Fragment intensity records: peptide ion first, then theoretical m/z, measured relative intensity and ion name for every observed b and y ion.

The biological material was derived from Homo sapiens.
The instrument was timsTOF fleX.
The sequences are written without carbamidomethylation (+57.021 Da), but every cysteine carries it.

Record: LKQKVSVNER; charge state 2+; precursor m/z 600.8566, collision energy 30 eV
370.245 58 b3
498.340 70 b4
517.273 66 y4
597.408 100 b5
604.305 96 y5
684.440 59 b6
703.373 70 y6
831.468 49 y7
959.527 84 y8
1026.594 49 b9

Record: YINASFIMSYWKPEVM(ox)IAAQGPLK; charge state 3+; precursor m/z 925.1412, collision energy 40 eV
357.250 100 y3
391.198 84 b3
462.235 67 b4
542.330 55 y5
549.267 54 b5
613.367 72 y6
684.404 27 y7
696.335 57 b6
809.419 8 b7
873.966 58 y15++
983.002 98 y17++
988.968 37 b16++
1039.544 91 y18++
1045.510 9 b17++
1113.078 64 y19++
1156.594 9 y20++
1192.113 66 y21++
1249.135 71 y22++

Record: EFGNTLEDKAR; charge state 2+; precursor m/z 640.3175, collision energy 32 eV
246.156 54 y2
374.251 81 y3
489.278 68 y4
549.230 33 b5
618.321 96 y5
731.405 100 y6
832.452 42 y7
906.384 19 b8
946.495 52 y8
1003.517 45 y9
1105.516 23 b10

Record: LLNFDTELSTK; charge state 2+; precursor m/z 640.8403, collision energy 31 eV
227.175 53 b2
248.160 41 y2
341.218 33 b3
448.277 100 y4
488.287 12 b4
577.319 34 y5
603.314 32 b5
678.367 70 y6
704.361 42 b6
793.394 69 y7
940.462 28 y8
946.488 77 b8
1054.505 73 y9
1167.589 34 y10